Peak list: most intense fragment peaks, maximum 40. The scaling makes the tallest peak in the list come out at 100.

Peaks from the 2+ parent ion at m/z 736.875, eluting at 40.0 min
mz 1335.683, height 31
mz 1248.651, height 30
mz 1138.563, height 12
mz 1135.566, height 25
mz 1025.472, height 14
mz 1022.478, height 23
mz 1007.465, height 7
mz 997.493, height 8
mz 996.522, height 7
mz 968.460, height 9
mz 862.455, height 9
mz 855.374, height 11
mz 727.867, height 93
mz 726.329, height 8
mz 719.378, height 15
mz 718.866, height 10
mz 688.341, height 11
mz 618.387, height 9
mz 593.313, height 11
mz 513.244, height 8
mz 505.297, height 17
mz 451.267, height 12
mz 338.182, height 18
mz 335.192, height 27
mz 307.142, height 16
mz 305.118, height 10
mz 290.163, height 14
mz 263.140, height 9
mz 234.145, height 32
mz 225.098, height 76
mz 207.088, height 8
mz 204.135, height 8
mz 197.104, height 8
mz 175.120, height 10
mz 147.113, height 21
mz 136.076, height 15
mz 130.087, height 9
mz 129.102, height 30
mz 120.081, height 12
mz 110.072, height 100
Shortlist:
* HSLLC[Carbamidomethyl]DELGLTSK: 0.99
Mods: carbamidomethylation on C5 | Formula: C62H105N17O22S | Theoretical neutral mass: 1471.7341 Da | Matched intensity: 81% | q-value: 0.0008 | Protein's organism: Psylliodes chrysocephalus | Precursor neutral mass: 1471.735 Da | Peptide ends: one end was not made by the enzyme | Stretches of unproven order: none
Peak labels: 110.072 H immonium; 727.867 precursor-H2O++; 225.098 b2+; 234.145 y2+; 1335.683 y12+; 1248.651 y11+; 129.102 y1-H2O+; 335.192 y3+; 1135.566 y10+; 1022.478 y9+; 147.113 y1+; 338.182 b3+; 505.297 y5+; 1025.472 b9+; 451.267 b4+; 1138.563 b10+; 855.374 b7+; 968.460 b8+; 618.387 y6+; 862.455 y8+; 130.087 y1-NH3+; 513.244 b9++; 207.088 b2-H2O+; 726.329 b6+; 197.104 a2+; 1007.465 b9-H2O+

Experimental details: In terms of species, the sample is from Psylliodes chrysocephalus. Sample conditions: material: whole body, adult females (pool of 4). Protein cleavage by trypsin. Acquired on Q Exactive with HCD.